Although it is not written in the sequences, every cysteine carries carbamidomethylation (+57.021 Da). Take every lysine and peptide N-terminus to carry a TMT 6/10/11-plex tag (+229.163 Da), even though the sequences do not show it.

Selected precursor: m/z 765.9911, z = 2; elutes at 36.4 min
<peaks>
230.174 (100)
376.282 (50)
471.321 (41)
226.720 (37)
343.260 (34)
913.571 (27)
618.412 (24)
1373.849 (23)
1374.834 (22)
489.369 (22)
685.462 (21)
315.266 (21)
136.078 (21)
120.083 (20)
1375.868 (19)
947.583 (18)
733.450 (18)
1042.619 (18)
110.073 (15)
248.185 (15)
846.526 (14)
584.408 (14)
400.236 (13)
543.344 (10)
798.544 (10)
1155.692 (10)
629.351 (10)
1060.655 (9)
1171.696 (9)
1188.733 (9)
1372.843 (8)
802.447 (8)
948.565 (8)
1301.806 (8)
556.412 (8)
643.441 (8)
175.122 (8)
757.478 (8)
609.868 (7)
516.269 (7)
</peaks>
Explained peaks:
230.174	tag ion
376.282	y1
471.321	b2
343.260	b1
913.571	b6
618.412	y3
489.369	y2
685.462	b4
315.266	a1
947.583	y6
733.450	y4
1042.619	b7
846.526	y5
584.408	b3
798.544	b5
1155.692	b8
1060.655	y7
1171.696	y8-NH3
1188.733	y8
556.412	a3
757.478	precursor-NH3 2+
ID: LQLTIDEIK [almost certain]
Mods: only the fixed ones; Chemical formula: C64[13C]8H125N13[15N]2O20; Bonds covered: 8 of 8; Neutral mass: 1529.968 Da

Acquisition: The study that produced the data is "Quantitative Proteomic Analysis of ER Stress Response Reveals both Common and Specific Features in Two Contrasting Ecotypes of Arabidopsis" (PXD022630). Biological source: Arabidopsis thaliana. Experimental condition: material: whole seedlings. The protease used was trypsin. Fragment spectra were generated by HCD and measured on Q Exactive.